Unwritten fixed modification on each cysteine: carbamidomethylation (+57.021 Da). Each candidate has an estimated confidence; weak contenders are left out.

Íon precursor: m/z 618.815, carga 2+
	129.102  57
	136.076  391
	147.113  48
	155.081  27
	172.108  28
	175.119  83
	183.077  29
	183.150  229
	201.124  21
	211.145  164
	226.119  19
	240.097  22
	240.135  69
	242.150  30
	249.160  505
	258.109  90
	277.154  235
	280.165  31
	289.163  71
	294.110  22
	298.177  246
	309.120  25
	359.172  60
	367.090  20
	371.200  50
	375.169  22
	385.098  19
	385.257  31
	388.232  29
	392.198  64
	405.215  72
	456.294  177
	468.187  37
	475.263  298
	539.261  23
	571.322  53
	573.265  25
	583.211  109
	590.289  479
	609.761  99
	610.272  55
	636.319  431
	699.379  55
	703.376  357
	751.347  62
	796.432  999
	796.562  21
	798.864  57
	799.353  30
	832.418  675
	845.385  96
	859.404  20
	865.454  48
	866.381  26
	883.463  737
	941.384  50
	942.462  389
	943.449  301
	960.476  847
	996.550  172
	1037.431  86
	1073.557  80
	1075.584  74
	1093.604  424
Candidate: YLQELDSVNR (secure)
Modified residues: none
Monoisotopic mass: 1235.6146 Da
Backbone bonds with an ion: 9 of 9
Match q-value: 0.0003
Observed mass: 1235.615 Da
Stretches of unproven order: none
Peaks accounted for:
imm Y: 136.076
y1: 175.119
int QE-H2O: 240.097
int LQ: 242.150
a2: 249.160
int QE: 258.109
b2: 277.154
y2: 289.163
y3-NH3: 371.200
y3: 388.232
b3: 405.215
y4: 475.263
y5-NH3: 573.265
y5: 590.289
y6: 703.376
y7: 832.418
y8-H2O: 942.462
y8-NH3: 943.449
y8: 960.476
y9: 1073.557

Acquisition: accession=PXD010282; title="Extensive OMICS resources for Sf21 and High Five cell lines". Species listed for the study: Spodoptera frugiperda and Trichoplusia ni. Sample conditions: strain: High Five; material: cells; extract: tryptic peptides, high pH reversed-phase prefractionated; method: MaxQuant Andromeda peak list, HCD FTMS. The proteins had been digested by trypsin. The software merged each recognised isotope cluster into one peak at charge 1.